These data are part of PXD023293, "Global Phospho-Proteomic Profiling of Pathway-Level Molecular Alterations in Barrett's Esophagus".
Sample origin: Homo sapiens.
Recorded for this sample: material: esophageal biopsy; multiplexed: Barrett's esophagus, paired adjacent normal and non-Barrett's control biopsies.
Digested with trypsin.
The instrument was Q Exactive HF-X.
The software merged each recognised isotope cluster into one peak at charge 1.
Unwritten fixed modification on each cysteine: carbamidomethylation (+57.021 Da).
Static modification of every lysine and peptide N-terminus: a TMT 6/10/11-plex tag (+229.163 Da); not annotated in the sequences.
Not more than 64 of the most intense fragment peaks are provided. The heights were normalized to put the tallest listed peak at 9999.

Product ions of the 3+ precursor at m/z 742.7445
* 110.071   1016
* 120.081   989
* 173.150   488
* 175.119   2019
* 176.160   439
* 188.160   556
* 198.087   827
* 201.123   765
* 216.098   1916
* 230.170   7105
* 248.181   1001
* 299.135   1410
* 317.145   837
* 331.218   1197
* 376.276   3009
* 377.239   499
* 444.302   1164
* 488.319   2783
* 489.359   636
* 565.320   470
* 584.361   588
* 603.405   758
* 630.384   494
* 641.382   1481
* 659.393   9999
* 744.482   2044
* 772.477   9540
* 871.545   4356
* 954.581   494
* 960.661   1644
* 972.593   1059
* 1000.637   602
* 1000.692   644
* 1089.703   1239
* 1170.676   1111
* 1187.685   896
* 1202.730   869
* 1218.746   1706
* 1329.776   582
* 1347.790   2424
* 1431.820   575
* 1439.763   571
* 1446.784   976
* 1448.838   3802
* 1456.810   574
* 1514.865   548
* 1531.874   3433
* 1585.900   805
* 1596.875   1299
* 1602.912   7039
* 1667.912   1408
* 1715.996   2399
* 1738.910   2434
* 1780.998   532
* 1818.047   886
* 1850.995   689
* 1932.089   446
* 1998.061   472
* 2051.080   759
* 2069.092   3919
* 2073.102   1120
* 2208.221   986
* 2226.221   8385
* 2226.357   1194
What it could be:
* FSTVCEEKLADLSLR (confidence 0.90)
Modifications: only the fixed ones
Molecular formula: C92[13C]8H166N22[15N]2O30S
Monoisotopic mass: 2225.2131 Da
Mass error: -0.7 ppm
Share of listed intensity explained: 22%
Backbone bonds with an ion: 5 of 14
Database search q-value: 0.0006
From protein: WASH complex subunit 3 (WASHC3, Q9Y3C0)
Protein's organism: Homo sapiens
Measured neutral mass: 2225.212 Da
Residues whose order the peaks leave open: S2-T3, V4-K8, L9-D11, L12-L14
Explained peaks: 175.119 (y1 +R) | 488.319 (y4 +LSL) | 377.239 (b1 +F) | 565.320 (b3 +ST) | 1439.763 (b8) | 1738.910 (b11 +LAD) | 2226.221 (precursor) | 120.081 (imm. F) | 230.170 (intact tag)